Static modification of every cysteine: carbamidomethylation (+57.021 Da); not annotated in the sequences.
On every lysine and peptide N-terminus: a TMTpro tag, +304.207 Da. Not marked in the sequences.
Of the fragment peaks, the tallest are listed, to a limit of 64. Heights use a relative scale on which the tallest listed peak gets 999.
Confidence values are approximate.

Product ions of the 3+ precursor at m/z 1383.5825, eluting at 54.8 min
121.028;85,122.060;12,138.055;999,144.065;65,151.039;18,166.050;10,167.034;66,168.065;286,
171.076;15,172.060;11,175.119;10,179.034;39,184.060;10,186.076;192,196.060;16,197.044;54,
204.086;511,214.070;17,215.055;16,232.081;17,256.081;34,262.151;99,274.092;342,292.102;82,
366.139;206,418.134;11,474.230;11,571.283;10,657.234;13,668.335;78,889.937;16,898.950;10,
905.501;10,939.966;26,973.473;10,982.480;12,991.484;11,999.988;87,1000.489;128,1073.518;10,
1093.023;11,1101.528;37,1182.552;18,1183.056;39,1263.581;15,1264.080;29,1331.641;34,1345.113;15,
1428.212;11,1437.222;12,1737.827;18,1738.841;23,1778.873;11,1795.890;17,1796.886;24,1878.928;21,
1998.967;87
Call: FENQTGFPPPDSR carrying about 2353 Da of N-glycan of unsettled composition
Estimated confidence: 90%
Neutral mass: 4147.726 Da
Peak identities:
m/z 138.055: oxonium HexNAc fragment
m/z 204.086: oxonium HexNAc
m/z 168.065: oxonium HexNAc-2H2O
m/z 366.139: oxonium HexHexNAc
m/z 186.076: oxonium HexNAc-H2O
m/z 1000.489: Y1^2 13C
m/z 262.151: y2
m/z 1998.967: Y1
m/z 999.988: Y1^2
m/z 668.335: y6
m/z 144.065: oxonium HexNAc fragment
m/z 1183.056: Y3^2 13C
m/z 1101.528: y10
m/z 1264.080: Y4^2 13C
m/z 1796.886: Y0 13C
m/z 1182.552: Y3^2
m/z 1795.890: Y0
m/z 1263.581: Y4^2
m/z 474.230: y4
m/z 175.119: y1
m/z 571.283: y5
m/z 973.473: y9

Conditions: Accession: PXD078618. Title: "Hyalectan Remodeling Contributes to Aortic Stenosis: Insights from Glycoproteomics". Sample organism: Homo sapiens. Sample conditions: material: aortic valve leaflet; extract: guanidine HCl extract, glycopeptide enriched (HILIC-Z); multiplexed groups: control valve, noncalcified and calcified regions of diseased valve, pooled reference. Enzymatic digestion was performed using trypsin. MS instrument: Orbitrap Ascend | fragmentation: HCD.